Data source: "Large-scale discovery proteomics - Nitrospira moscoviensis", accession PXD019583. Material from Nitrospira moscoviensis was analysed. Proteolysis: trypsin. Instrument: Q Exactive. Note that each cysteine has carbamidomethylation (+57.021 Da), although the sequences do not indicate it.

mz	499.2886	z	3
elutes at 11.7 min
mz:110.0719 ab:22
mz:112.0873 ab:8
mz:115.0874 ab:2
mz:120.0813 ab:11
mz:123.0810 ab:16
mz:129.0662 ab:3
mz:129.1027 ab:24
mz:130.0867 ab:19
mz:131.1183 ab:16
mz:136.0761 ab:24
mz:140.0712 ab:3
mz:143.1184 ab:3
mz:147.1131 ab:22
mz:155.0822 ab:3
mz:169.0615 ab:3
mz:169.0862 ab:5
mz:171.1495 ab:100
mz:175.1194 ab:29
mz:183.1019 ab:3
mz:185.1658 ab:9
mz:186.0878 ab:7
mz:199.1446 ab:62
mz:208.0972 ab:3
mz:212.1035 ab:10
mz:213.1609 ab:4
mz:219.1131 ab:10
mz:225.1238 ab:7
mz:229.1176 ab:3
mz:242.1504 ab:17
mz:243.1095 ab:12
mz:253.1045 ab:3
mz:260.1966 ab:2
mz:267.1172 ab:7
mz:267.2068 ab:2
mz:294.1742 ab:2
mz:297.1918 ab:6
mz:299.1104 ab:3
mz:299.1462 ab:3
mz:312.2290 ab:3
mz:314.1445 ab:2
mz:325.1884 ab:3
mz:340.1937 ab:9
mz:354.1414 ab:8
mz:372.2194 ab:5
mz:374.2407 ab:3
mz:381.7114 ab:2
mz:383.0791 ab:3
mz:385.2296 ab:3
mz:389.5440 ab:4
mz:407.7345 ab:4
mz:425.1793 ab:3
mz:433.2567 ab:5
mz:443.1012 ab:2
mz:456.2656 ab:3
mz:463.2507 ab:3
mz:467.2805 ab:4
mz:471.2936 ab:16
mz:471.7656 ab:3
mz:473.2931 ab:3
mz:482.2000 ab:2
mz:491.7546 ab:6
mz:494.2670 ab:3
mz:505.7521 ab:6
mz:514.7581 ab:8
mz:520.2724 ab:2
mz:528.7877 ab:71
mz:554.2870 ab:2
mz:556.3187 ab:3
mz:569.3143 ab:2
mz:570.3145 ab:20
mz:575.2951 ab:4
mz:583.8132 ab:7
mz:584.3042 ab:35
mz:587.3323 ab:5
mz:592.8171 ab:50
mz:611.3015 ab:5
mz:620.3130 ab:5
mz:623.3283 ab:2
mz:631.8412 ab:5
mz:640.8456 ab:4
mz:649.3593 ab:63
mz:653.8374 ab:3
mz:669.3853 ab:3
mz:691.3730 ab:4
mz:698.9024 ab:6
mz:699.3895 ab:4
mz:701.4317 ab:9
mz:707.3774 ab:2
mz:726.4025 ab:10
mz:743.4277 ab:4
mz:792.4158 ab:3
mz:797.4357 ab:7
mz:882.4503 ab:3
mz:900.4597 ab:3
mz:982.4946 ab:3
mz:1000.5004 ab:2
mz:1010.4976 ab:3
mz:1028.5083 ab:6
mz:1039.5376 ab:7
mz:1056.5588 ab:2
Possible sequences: {"VVIQGGQAGVNAARR": "99%"}
Modifications: none; Chemical formula: C62H110N24O19; Precursor mass error: +4.0 ppm; Backbone bonds with an ion: 9 of 14; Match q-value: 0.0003; From protein: ATP citrate lyase, alpha subunit (aclA, A0A0K2G940); Order taken from the database: G9-V10, A12-R14
Identified fragments:
112.0873  imm(R-NH3)
129.0662  internal AG
171.1495  a2
175.1194  y1
185.1658  internal VI-CO
186.0878  internal QG
199.1446  b2
213.1609  internal VI
242.1504  internal IQ
243.1095  internal QGG
294.1742  y5++
312.2290  b3
314.1445  internal GGQA
372.2194  y7++
385.2296  y3-NH3
407.7345  y8++
456.2656  y4-NH3
463.2507  y9-NH3++
471.7656  y9++
473.2931  y4
520.2724  y11-NH3++
528.7877  y11++
570.3145  y5-NH3
584.3042  y12-NH3++
587.3323  y5
592.8171  y12++
640.8456  y13-NH3++
649.3593  y13++
669.3853  y6-NH3
726.4025  y7-NH3
743.4277  y7
797.4357  y8-NH3
1039.5376  y11-NH3
1056.5588  y11
Another precursor seems to contribute: LYRHHTGYPGGLK, charge 3, m/z 500.27; its peaks: y1 147.1131, y2 260.1966, y4 374.2407, b3 433.2567, y5 471.2936, b5 707.3774, b8 1028.5083